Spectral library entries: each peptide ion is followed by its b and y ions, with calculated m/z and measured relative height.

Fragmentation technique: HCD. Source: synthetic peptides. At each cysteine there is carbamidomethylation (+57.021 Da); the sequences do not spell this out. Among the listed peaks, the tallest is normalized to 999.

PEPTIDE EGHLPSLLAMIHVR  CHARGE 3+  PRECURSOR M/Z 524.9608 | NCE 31
(175.119, 130) y(1)
(206.127, 110) y(3)^2+
(262.669, 110) y(4)^2+
(274.187, 90) y(2)
(324.130, 350) b(3)
(328.189, 160) y(5)^2+
(363.708, 200) y(6)^2+
(367.695, 40) b(7)^2+
(411.246, 519) y(3)
(420.250, 90) y(7)^2+
(424.237, 90) b(8)^2+
(437.214, 270) b(4)
(459.756, 60) b(9)^2+
(476.792, 30) y(8)^2+
(520.308, 30) y(9)^2+
(524.330, 480) y(4)
(534.267, 10) b(5)
(568.834, 270) y(10)^2+
(621.299, 150) b(6)
(625.376, 50) y(11)^2+
(650.348, 10) b(12)^2+
(655.371, 619) y(5)
(726.408, 999) y(6)
(734.383, 470) b(7)
(839.492, 270) y(7)
(847.467, 140) b(8)
(918.504, 150) b(9)
(952.576, 50) y(8)
(1039.608, 60) y(9)
(1049.545, 60) b(10)
(1136.661, 10) y(10)

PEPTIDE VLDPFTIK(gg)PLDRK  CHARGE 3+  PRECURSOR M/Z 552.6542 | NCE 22
(147.113, 10) y(1)
(213.160, 180) b(2)
(303.214, 20) y(2)
(314.692, 10) y(5)^2+
(328.187, 150) b(3)
(542.827, 20) y(8)^2+
(616.362, 30) y(9)^2+
(628.378, 50) y(5)
(664.888, 549) y(10)^2+
(722.401, 999) y(11)^2+
(778.943, 180) y(12)^2+
(870.516, 10) y(6)

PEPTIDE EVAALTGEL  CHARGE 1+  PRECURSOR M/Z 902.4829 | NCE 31
(132.102, 40) y(1)
(229.118, 220) b(2)
(300.155, 799) b(3)
(318.166, 130) y(3)
(371.193, 999) b(4)
(419.214, 210) y(4)
(484.277, 220) b(5)
(532.298, 140) y(5)
(585.324, 120) b(6)
(642.346, 60) b(7)

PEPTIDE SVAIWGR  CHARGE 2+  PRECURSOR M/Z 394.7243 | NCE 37
(175.119, 400) y(1)
(187.108, 490) b(2)
(232.140, 140) y(2)
(258.145, 130) b(3)
(418.220, 539) y(3)
(531.304, 250) y(4)
(602.341, 999) y(5)

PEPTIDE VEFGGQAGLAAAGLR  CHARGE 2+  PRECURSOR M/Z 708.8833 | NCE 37
(175.119, 210) y(1)
(229.118, 519) b(2)
(288.203, 10) y(2)
(345.224, 110) y(3)
(376.187, 20) b(3)
(416.262, 160) y(4)
(433.208, 30) b(4)
(487.299, 220) y(5)
(558.336, 500) y(6)
(671.420, 190) y(7)
(728.441, 999) y(8)
(799.478, 899) y(9)
(927.537, 170) y(10)
(984.559, 310) y(11)
(1041.580, 679) y(12)
(1188.648, 410) y(13)
(1317.691, 30) y(14)